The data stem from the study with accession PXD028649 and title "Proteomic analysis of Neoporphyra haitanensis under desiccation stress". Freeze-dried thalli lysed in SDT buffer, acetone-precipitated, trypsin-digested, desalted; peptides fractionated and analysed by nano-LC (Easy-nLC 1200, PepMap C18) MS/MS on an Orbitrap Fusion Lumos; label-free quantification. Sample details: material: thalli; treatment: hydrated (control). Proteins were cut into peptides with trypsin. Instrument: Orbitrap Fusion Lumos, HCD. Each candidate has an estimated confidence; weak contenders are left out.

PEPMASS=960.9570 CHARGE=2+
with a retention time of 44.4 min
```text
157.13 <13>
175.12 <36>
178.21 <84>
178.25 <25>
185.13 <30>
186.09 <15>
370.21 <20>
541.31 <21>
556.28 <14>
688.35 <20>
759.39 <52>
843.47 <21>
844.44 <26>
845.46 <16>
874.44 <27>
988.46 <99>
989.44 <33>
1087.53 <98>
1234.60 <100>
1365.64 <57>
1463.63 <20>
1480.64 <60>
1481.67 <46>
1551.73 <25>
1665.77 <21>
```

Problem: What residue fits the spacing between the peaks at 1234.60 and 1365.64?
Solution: Subtraction gives 131.04, which matches the residue mass of methionine (M) (131.04).

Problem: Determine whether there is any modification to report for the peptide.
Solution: None.

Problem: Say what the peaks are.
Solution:
175.12: y1
688.35: y6
759.39: y7
988.46: y9
1087.53: y10
1234.60: y11
1365.64: y12
1480.64: y13
1551.73: y14
1665.77: y15
185.13: b2
370.21: b4
556.28: b6
1463.63: y13-NH3
157.13: a2
186.09: int. AN

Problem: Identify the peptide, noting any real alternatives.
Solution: LAANADMFVNDAFGTAHR
Probability correct: 0.99
Close rivals: none found

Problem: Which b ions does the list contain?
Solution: b2, b4 and b6.

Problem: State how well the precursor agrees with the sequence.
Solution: With a calculated m/z of 960.9547, the error comes to +2.4 ppm.

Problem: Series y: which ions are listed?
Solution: y1, y6, y7, y9, y10, y11, y12, y13, y14 and y15.